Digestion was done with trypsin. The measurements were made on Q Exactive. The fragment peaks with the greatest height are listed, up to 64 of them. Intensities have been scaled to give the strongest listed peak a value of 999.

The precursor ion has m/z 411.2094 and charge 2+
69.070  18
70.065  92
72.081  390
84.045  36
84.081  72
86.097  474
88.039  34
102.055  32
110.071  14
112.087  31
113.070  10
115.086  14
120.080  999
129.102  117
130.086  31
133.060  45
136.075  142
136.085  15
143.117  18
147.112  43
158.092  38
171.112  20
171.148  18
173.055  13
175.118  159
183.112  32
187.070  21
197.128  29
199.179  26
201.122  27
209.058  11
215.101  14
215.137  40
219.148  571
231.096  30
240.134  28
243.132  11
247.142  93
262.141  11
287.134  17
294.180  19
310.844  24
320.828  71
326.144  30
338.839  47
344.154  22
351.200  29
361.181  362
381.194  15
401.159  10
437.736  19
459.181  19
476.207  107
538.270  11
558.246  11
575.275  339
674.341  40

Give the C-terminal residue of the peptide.
That is arginine (R).

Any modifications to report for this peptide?
Yes. Mods: deamidation on N4.

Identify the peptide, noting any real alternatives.
FVVN[Deamidated]GER
Confidence: confident, 99%
Could also be: -

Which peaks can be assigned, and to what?
72.081: V immonium | 84.045: E-H2O immonium | 102.055: E immonium | 112.087: R-NH3 immonium | 120.080: F immonium | 158.092: y1-NH3 | 173.055: internal-N[Deamidated]G | 175.118: y1 | 187.070: internal-GE | 215.101: internal-VN[Deamidated] | 219.148: a2 | 247.142: b2 | 287.134: y2-NH3 | 344.154: y3-NH3 | 361.181: y3 | 459.181: y4-NH3 | 476.207: y4 | 558.246: y5-NH3 | 575.275: y5 | 674.341: y6

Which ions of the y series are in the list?
y1, y3, y4, y5 and y6.